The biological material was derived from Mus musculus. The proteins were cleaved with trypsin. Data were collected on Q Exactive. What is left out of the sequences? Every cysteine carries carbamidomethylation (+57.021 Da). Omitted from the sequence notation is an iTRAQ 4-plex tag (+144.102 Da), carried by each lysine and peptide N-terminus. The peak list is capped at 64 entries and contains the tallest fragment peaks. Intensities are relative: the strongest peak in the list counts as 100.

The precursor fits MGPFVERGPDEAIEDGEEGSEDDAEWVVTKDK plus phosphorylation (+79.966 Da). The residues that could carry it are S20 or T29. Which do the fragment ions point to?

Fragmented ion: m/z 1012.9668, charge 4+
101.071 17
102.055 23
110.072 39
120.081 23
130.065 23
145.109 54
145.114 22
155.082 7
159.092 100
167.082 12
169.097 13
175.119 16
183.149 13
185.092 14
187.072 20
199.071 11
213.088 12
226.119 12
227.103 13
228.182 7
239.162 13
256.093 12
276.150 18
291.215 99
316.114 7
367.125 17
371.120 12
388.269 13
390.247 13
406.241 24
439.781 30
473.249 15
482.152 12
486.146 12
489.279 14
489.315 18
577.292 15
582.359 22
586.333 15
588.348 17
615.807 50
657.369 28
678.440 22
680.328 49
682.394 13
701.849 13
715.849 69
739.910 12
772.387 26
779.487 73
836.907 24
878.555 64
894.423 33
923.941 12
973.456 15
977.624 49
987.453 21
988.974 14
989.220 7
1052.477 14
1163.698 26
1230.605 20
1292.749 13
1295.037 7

Modification site S20, peptide MGPFVERGPDEAIEDGEEGS[Phospho]EDDAEWVVTKDK. There is a fit between y(4) at 779.487, y(5) at 878.555 and y(6) at 977.624 and S20, and none between y(4) at 779.487, y(5) at 878.555 and y(6) at 977.624 and T29.

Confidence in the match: secure
Assigned peaks: 102.055 -> immonium E | 120.081 -> immonium F | 145.109 -> tag ion | 155.082 -> internal GP | 159.092 -> immonium W | 185.092 -> internal PD-CO | 187.072 -> internal GE | 213.088 -> internal PD | 276.150 -> b(1) | 291.215 -> y(1) | 316.114 -> internal DEA | 390.247 -> y(4)++ | 406.241 -> y(2) | 439.781 -> y(5)++ | 489.279 -> internal TKD | 489.315 -> y(6)++ | 577.292 -> b(4) | 582.359 -> y(7)++ | 588.348 -> internal VTKD | 615.807 -> b(10)++ | 678.440 -> y(3) | 680.328 -> b(11)++ | 682.394 -> y(9)++ | 715.849 -> b(12)++ | 739.910 -> y(10)++ | 772.387 -> b(13)++ | 779.487 -> y(4) | 836.907 -> b(14)++ | 878.555 -> y(5) | 894.423 -> b(15)++ | 977.624 -> y(6) | 987.453 -> b(17)++ | 1163.698 -> y(7) | 1230.605 -> b(10) | 1292.749 -> y(8)